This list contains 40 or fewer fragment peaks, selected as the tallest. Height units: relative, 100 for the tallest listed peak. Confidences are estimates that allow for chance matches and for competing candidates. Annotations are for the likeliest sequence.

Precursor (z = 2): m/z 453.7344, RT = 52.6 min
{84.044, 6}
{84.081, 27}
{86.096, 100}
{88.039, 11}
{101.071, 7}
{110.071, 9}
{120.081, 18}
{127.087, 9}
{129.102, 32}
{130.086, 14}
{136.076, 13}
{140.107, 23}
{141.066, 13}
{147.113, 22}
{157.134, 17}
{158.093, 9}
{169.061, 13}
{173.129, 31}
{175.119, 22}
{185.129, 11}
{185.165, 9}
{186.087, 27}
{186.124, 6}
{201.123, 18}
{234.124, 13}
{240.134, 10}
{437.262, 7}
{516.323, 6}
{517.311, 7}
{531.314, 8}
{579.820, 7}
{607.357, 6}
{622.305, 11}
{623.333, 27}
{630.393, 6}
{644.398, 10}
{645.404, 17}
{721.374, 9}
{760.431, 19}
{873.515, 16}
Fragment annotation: L/I immonium at 86.096, Y immonium at 136.076, y1-NH3 at 158.093, y1 at 175.119, y5 at 607.357
Peptide: C(pyrocam)RGYLVR (40%); else other (60%)
Neutral mass: 905.454 Da

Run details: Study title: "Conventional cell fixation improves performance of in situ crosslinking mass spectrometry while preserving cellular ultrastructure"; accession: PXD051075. Species in the dataset: Escherichia coli and Homo sapiens. Conditions of this sample: strain: A549; material: cells; treatment: 4% formaldehyde fixation; dose: 1 mM labeling reagent; time: 30 min labeling; medium: Ham's F-12K with 10% FBS. Protease used: trypsin. Precursors were fragmented using HCD; instrument: Orbitrap Eclipse.